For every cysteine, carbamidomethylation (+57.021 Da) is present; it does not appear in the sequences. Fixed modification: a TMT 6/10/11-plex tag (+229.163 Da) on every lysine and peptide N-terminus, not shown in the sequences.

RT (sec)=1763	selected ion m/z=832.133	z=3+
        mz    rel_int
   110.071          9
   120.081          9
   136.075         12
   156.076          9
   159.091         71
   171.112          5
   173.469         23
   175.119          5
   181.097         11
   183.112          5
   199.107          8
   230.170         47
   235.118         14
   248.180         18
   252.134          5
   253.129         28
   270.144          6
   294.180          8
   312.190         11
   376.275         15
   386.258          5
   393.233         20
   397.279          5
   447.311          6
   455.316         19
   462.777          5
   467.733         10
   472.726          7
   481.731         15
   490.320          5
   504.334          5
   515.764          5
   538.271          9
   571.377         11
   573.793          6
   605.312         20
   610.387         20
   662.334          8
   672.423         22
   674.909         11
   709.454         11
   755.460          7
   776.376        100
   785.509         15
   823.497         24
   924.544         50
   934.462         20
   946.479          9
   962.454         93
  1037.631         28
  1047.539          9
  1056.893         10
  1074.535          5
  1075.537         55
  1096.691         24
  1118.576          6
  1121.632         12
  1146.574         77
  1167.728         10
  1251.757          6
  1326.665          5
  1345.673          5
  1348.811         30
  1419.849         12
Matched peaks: y1 156.076, y2 253.129, y3 610.387, y4 709.454, y5 823.497, y6 924.544, y6²⁺ 462.777, y7 1037.631, y9 1251.757, y10 1348.811, y10²⁺ 674.909, y11 1419.849, b1 393.233, b3 605.312, b4 662.334, b5 776.376, b6 962.454, b7 1075.537, b8 1146.574, b16²⁺ 1121.632, y2-H2O 235.118, b10-H2O 1326.665, a6 934.462, a7 1047.539, a8 1118.576, PT-CO internal 171.112, PT-H2O internal 181.097, PT internal 199.107, APT-H2O internal 252.134, APT internal 270.144, PTI-H2O internal 294.180, PTI internal 312.190, KP internal 455.316, NVK internal 571.377, TNVK internal 672.423, imm. H 110.071, imm. Y 136.075, imm. W 159.091, tag ion 230.170
Sequence: YPDGNWIAPTIITNVKPH
Confidence in the match: 0.99
PTMs: only the fixed ones
Molecular formula: C111[13C]8H182N26[15N]2O30
Theoretical neutral mass: 2493.3786 Da
Share of listed intensity explained: 80%
Neutral mass: 2493.377 Da
Order taken from the database: P2-D3, T10-I11

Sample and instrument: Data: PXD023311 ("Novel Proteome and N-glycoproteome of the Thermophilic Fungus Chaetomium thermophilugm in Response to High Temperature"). The analysed material came from Thermochaetoides thermophila. The proteins had been digested by trypsin. The fragmentation method was HCD, and the measurements were made on Q Exactive Plus.